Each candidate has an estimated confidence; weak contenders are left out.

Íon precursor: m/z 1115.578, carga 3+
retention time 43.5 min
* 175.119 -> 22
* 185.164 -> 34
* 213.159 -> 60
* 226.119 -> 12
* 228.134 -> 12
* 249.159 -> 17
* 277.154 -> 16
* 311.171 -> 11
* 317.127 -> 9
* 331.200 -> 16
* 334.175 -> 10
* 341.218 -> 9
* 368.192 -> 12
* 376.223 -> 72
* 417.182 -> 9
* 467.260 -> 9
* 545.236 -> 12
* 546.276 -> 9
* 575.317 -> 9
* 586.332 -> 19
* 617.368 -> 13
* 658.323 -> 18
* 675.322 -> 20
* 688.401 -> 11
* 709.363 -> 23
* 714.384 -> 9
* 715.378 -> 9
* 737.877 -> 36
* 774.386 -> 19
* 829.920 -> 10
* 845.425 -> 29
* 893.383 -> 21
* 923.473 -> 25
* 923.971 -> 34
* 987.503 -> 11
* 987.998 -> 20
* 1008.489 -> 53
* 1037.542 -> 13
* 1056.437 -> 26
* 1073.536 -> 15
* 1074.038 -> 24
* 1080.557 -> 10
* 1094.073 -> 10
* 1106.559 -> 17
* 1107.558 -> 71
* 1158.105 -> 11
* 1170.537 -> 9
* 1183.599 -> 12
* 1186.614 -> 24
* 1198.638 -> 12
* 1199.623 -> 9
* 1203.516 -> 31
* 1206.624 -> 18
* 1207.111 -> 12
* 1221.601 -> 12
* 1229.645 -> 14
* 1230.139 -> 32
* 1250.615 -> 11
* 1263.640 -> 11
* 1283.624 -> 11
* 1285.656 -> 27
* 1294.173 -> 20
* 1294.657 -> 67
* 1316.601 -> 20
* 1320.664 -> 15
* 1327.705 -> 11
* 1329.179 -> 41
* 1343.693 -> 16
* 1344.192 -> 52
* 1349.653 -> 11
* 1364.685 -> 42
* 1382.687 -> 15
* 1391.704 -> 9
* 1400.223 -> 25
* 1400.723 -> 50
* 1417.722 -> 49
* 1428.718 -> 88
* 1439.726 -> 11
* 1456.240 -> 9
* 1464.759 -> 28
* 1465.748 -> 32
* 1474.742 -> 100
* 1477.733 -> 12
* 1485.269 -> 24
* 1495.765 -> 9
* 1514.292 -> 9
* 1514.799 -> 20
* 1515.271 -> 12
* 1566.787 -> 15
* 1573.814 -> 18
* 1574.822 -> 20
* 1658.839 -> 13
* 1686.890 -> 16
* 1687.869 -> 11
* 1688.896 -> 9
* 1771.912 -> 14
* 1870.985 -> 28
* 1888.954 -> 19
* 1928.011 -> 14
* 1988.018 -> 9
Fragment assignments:
- y1, 175.119
- a2, 185.164
- b2, 213.159
- int(LY-CO), 249.159
- int(LY), 277.154
- int(VGPG), 311.171
- int(YLG), 334.175
- b3, 376.223
- y4, 546.276
- b6, 617.368
- y5, 675.322
- b7, 688.401
- y13++, 709.363
- y14++, 737.877
- y6, 774.386
- b17++, 829.920
- y7, 845.425
- y8, 1008.489
- y21++, 1106.559
- y9, 1107.558
- y10, 1206.624
- y11, 1263.640
- y25++, 1285.656
- y12, 1320.664
- y26++, 1329.179
- y27++, 1364.685
- y28-NH3++, 1391.704
- b29++, 1400.223
- b29++ 13C, 1400.723
- y13, 1417.722
- y29++, 1428.718
- b30-H2O++, 1464.759
- y14, 1474.742
- y30++, 1485.269
- y31++, 1566.787
- y15, 1573.814
- y15 13C, 1574.822
- b17, 1658.839
- y16, 1686.890
- b18, 1771.912
- b19, 1870.985
- y18, 1888.954
- b20, 1928.011
- y19, 1988.018
First choice: VLYLGAASGTTVSHVSDLVGPGGVVYAVEFSHR
P(correct): 0.99
Elemental formula: C151H234N40O46; Calculated monoisotopic mass: 3343.7201 Da; Matched intensity: 58%; Bond coverage: 23 of 32; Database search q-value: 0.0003; Precursor neutral mass: 3343.712 Da; Order not shown by the fragments: V1-L2, G5-A6, G9-V12, S13-H14, S16-D17, F30-H32

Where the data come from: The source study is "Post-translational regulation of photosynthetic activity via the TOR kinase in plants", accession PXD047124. The material is from Nicotiana benthamiana. The sample: material: leaf; treatment: vehicle (DMSO). The peptides come from proteins digested with trypsin. Instrument and fragmentation method: Q Exactive, HCD.